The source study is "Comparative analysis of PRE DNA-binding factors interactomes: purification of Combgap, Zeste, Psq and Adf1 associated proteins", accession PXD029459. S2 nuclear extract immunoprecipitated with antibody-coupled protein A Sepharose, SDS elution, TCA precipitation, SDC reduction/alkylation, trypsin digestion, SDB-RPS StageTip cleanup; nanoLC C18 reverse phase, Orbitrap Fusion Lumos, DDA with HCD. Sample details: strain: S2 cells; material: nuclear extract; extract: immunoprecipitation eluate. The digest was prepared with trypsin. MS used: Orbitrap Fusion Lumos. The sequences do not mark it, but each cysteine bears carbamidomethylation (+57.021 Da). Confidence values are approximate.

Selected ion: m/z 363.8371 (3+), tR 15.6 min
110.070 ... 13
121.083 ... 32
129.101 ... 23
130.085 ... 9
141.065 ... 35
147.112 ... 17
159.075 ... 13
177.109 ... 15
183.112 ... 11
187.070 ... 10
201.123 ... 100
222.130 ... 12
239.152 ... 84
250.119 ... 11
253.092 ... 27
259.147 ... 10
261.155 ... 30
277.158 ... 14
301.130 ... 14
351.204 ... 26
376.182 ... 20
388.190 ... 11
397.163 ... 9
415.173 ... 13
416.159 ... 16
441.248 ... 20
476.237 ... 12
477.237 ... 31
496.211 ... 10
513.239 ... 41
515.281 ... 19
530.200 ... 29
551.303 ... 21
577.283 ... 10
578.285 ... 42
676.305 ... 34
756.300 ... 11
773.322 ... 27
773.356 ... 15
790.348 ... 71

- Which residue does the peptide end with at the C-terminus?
  That is lysine (K).

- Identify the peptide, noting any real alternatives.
  ADINYHDNK
Probability correct: 99%

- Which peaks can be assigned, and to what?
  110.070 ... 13 Imm-H
121.083 ... 32 ?
129.101 ... 23 y1-H2O
130.085 ... 9 y1-NH3
141.065 ... 35 ?
147.112 ... 17 y1
159.075 ... 13 a2
177.109 ... 15 ?
183.112 ... 11 ?
187.070 ... 10 b2
201.123 ... 100 ?
222.130 ... 12 ?
239.152 ... 84 ?
250.119 ... 11 ?
253.092 ... 27 ?
259.147 ... 10 ?
261.155 ... 30 y2
277.158 ... 14 ?
301.130 ... 14 ?
351.204 ... 26 ?
376.182 ... 20 y3
388.190 ... 11 ?
397.163 ... 9 ?
415.173 ... 13 b7^2
416.159 ... 16 ?
441.248 ... 20 ?
476.237 ... 12 ?
477.237 ... 31 ?
496.211 ... 10 y4-NH3
513.239 ... 41 y4
515.281 ... 19 ?
530.200 ... 29 internal NYHD
551.303 ... 21 ?
577.283 ... 10 ?
578.285 ... 42 ?
676.305 ... 34 y5
756.300 ... 11 ?
773.322 ... 27 y6-NH3
773.356 ... 15 ?
790.348 ... 71 y6

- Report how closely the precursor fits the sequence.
  Calc. m/z 363.8368, error +0.7 ppm.